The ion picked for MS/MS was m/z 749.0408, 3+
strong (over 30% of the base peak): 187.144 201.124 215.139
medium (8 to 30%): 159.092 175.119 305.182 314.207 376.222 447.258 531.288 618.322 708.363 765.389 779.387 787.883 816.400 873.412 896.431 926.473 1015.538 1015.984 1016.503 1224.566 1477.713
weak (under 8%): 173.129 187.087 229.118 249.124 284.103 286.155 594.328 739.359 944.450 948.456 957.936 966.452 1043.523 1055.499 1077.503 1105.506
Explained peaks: [(159.09, "immonium W"), (187.14, "a2+"), (215.14, "b2+"), (286.16, "int VW"), (305.18, "y3+"), (314.21, "b3+"), (376.22, "y4+"), (447.26, "y5+"), (594.33, "y6+"), (708.36, "y7+"), (739.36, "y14++"), (787.88, "y15++"), (816.40, "y16++"), (873.41, "y17++"), (926.47, "y9+"), (957.94, "y18-NH3++"), (966.45, "y18++"), (1015.98, "y19++"), (1077.50, "y10+"), (1224.57, "y11+"), (1477.71, "y14+")]
Peptide: TIVWNGPPGVFEFANFAAGTK and a sodium ion in place of a proton (+21.982 Da), position not fixed by the fragments
Estimated probability: 0.90
Lower-ranked matches: nothing close
Source protein: Phosphoglycerate kinase (DPMN_103136, A0A9D4H9A4); Residues: 331-351; Taxon: Dreissena polymorpha

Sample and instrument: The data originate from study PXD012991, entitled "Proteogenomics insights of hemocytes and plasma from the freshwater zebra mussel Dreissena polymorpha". Sample: Dreissena polymorpha. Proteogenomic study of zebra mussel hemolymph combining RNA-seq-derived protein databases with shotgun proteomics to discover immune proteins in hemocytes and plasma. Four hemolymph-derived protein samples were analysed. Peptides were produced with trypsin as the protease. Note that the instrument was Q Exactive.